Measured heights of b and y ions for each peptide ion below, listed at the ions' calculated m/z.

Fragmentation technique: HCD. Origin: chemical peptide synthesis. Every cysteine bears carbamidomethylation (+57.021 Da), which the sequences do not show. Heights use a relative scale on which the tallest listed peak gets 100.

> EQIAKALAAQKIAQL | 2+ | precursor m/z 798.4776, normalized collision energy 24
258.108 , 58 = b2
260.160 , 40 = y2
331.198 , 26 = y3
371.193 , 37 = b3
442.230 , 28 = b4
444.282 , 14 = y4
570.325 , 10 = b5
572.377 , 26 = y5
576.840 , 8 = b11^2
577.866 , 8 = y11^2
613.385 , 15 = y12^2
633.382 , 76 = b12^2
641.362 , 43 = b6
668.901 , 56 = b13^2
669.927 , 19 = y13^2
700.435 , 19 = y6
732.930 , 100 = b14^2
733.956 , 15 = y14^2
754.446 , 54 = b7
771.472 , 40 = y7
825.483 , 43 = b8
842.509 , 50 = y8
896.520 , 23 = b9
955.594 , 34 = y9
1024.579 , 29 = b10
1026.631 , 45 = y10
1152.674 , 20 = b11
1154.726 , 23 = y11
1225.763 , 20 = y12
1265.758 , 27 = b12
1336.795 , 34 = b13
1338.847 , 6 = y13

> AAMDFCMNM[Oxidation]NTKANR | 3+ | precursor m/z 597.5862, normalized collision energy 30
143.081 , 31 = b2
175.119 , 13 = y1
274.122 , 5 = b3
289.162 , 9 = y2
360.199 , 27 = y3
389.149 , 11 = b4
425.714 , 3 = y7^2
482.735 , 18 = y8^2
548.255 , 47 = y9^2
589.342 , 10 = y5
628.271 , 82 = y10^2
701.805 , 76 = y11^2
703.385 , 9 = y6
759.318 , 100 = y12^2
824.839 , 43 = y13^2
850.420 , 9 = y7
860.357 , 4 = y14^2
964.463 , 19 = y8
1095.503 , 8 = y9

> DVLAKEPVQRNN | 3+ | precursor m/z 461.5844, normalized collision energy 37
133.061 , 9 = y1
215.103 , 17 = b2
328.187 , 2 = b3
364.196 , 9 = y6^2
399.224 , 2 = b4
403.205 , 7 = y3
492.765 , 6 = y8^2
528.283 , 5 = y9^2
531.263 , 22 = y4
584.825 , 2 = y10^2
630.332 , 8 = y5
656.361 , 5 = b6
727.385 , 100 = y6
856.427 , 28 = y7
984.522 , 5 = y8
1055.559 , 2 = y9

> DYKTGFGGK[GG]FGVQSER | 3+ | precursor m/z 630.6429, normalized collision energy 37
175.119 , 19 = y1
279.098 , 2 = b2
304.162 , 5 = y2
391.194 , 18 = y3
407.193 , 3 = b3
508.240 , 8 = b4
519.252 , 37 = y4
532.778 , 4 = y8^2
561.289 , 4 = y9^2
618.321 , 17 = y5
663.333 , 4 = y11^2
675.342 , 100 = y6
691.844 , 1 = y12^2
712.330 , 4 = b6
769.352 , 2 = b7
806.416 , 4 = y14^2
822.410 , 82 = y7
826.373 , 3 = b8
1064.548 , 6 = y8
1068.511 , 2 = b9
1121.570 , 5 = y9
1178.591 , 7 = y10
1382.681 , 2 = y12

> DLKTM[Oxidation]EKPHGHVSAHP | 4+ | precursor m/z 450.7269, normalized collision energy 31
116.071 , 100 = y1
229.118 , 4 = b2
253.130 , 5 = y2
313.491 , 5 = y9^3
324.167 , 6 = y3
352.677 , 5 = y7^2
399.204 , 4 = y11^3
411.199 , 16 = y4
421.207 , 9 = y8^2
430.880 , 4 = b11^3
458.261 , 5 = b4
463.903 , 3 = b12^3
469.733 , 15 = y9^2
481.898 , 10 = y13^3
492.914 , 5 = b13^3
510.267 , 10 = y5
516.593 , 3 = b14^3
524.596 , 29 = y14^3
562.291 , 4 = y15^3
577.287 , 5 = b10^2
598.302 , 4 = y11^2
605.296 , 3 = b5
645.817 , 10 = b11^2
647.326 , 3 = y6
704.347 , 3 = y7
722.344 , 4 = y13^2
738.867 , 4 = b13^2
774.385 , 8 = b14^2

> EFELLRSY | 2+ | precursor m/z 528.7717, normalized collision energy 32
182.081 , 26 = y1
269.113 , 13 = y2
277.118 , 18 = b2
406.161 , 6 = b3
425.214 , 62 = y3
538.298 , 97 = y4
651.382 , 92 = y5
780.425 , 100 = y6
927.493 , 8 = y7

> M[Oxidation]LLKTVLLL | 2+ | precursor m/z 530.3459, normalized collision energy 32
132.102 , 53 = y1
245.186 , 53 = y2
261.127 , 25 = b2
351.715 , 3 = b6^2
374.211 , 39 = b3
408.257 , 6 = b7^2
502.306 , 6 = b4
603.353 , 14 = b5
686.481 , 5 = y6
702.422 , 63 = b6
799.565 , 6 = y7
815.506 , 100 = b7
928.590 , 15 = b8

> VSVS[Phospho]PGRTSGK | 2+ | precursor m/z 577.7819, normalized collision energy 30
147.113 , 14 = y1
187.108 , 25 = b2
204.134 , 8 = y2
291.166 , 4 = y3
351.698 , 8 = y7^2
392.214 , 10 = y4
435.197 , 20 = y8^2
453.174 , 5 = b4
484.732 , 7 = y9^2
528.248 , 40 = y10^2
605.337 , 7 = y6
702.389 , 100 = y7
763.350 , 6 = b7
869.388 , 25 = y8
968.456 , 10 = y9
1008.451 , 6 = b10
1055.488 , 7 = y10

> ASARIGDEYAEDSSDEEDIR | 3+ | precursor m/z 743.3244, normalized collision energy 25
159.076 , 3 = b2
175.119 , 13 = y1
288.203 , 45 = y2
386.215 , 8 = b4
400.698 , 7 = b8^2
403.230 , 10 = y3
432.191 , 2 = y7^2
475.707 , 5 = y8^2
482.230 , 42 = b9^2
499.299 , 7 = b5
517.749 , 30 = b10^2
532.273 , 20 = y4
533.220 , 3 = y9^2
556.320 , 6 = b6
582.270 , 16 = b11^2
597.741 , 7 = y10^2
633.260 , 6 = y11^2
639.784 , 25 = b12^2
661.315 , 35 = y5
671.347 , 20 = b7
683.299 , 19 = b13^2
726.815 , 2 = b14^2
776.342 , 63 = y6
784.329 , 2 = b15^2
800.390 , 85 = b8
863.374 , 79 = y7
950.406 , 73 = y8
963.453 , 92 = b9
970.885 , 6 = b18^2
1034.490 , 71 = b10
1065.433 , 100 = y9
1163.533 , 28 = b11
1194.476 , 46 = y10
1265.513 , 17 = y11
1278.560 , 10 = b12

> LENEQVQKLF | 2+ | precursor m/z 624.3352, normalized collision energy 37
166.086 , 53 = y1
243.134 , 100 = b2
279.170 , 31 = y2
357.177 , 36 = b3
407.265 , 61 = y3
486.219 , 28 = b4
535.324 , 24 = y4
614.278 , 22 = b5
634.392 , 11 = y5
713.346 , 18 = b6
762.451 , 7 = y6
891.493 , 5 = y7
969.500 , 15 = b8
1005.536 , 12 = y8
1082.584 , 4 = b9

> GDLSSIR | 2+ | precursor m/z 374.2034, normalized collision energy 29
173.056 , 9 = b2
175.119 , 19 = y1
286.140 , 1 = b3
288.203 , 4 = y2
375.235 , 35 = y3
462.267 , 100 = y4
575.351 , 34 = y5

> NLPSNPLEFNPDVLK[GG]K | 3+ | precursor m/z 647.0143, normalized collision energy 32
147.113 , 7 = y1
228.134 , 31 = b2
325.187 , 7 = b3
389.251 , 29 = y2
407.245 , 33 = y6^2
412.219 , 3 = b4
502.335 , 23 = y3
526.262 , 5 = b5
601.403 , 22 = y4
623.315 , 2 = b6
707.390 , 24 = y11^2
716.430 , 14 = y5
736.399 , 3 = b7
764.412 , 5 = y12^2
813.483 , 100 = y6
856.454 , 34 = y14^2
865.441 , 5 = b8
927.526 , 25 = y7
1074.594 , 38 = y8
1203.637 , 23 = y9
1316.721 , 8 = y10
1413.774 , 28 = y11
1527.817 , 2 = y12

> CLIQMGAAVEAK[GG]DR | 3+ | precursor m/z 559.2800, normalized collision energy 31
175.119 , 9 = y1
274.122 , 22 = b2
290.146 , 7 = y2
302.164 , 3 = y4^2
366.685 , 3 = y5^2
387.206 , 9 = b3
416.220 , 7 = y6^2
451.738 , 2 = y7^2
487.257 , 1 = y8^2
515.265 , 16 = b4
515.767 , 1 = y9^2
532.284 , 21 = y3
581.288 , 3 = y10^2
603.321 , 54 = y4
646.305 , 5 = b5
701.859 , 2 = y12^2
703.327 , 13 = b6
732.363 , 100 = y5
774.364 , 22 = b7
831.432 , 33 = y6
845.401 , 19 = b8
902.469 , 17 = y7
944.469 , 2 = b9
973.506 , 5 = y8
1030.528 , 10 = y9
1161.568 , 8 = y10